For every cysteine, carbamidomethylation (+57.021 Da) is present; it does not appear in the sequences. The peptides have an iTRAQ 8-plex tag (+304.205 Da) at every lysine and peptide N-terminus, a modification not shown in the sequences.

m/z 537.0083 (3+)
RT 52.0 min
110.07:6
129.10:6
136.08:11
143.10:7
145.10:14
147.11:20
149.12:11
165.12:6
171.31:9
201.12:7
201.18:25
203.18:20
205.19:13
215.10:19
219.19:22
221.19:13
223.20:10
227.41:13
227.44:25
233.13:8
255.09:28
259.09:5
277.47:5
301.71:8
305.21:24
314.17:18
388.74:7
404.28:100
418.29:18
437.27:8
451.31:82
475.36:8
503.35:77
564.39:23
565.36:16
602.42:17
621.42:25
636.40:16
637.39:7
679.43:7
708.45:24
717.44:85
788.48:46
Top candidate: VVVDALSGLK (prob. 99%)
Modifications: only the fixed ones
Molecular formula: C59[13C]14H129N17[15N]2O20
Calculated mass: 1608.0072 Da
Bond coverage: 9 of 9
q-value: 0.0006
Ions assigned: 451.31 is y1 +K; 564.39 is y2 +L; 621.42 is y3 +G; 708.45 is y4 +S; 404.28 is b1 +V; 503.35 is b2 +V; 602.42 is b3 +V; 717.44 is b4 +D; 788.48 is b5 +A; 475.36 is a2; 215.10 is int. VD

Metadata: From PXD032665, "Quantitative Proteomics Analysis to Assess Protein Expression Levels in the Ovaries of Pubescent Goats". Origin (species): Capra hircus. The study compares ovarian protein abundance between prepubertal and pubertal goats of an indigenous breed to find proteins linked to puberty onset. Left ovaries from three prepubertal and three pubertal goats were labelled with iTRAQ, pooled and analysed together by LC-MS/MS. Sample details: strain: Anhui white goat; material: ovary; itraq mix: prepubertal and pubertal ovaries. Protein cleavage by trypsin. Instrument used: Q Exactive HF.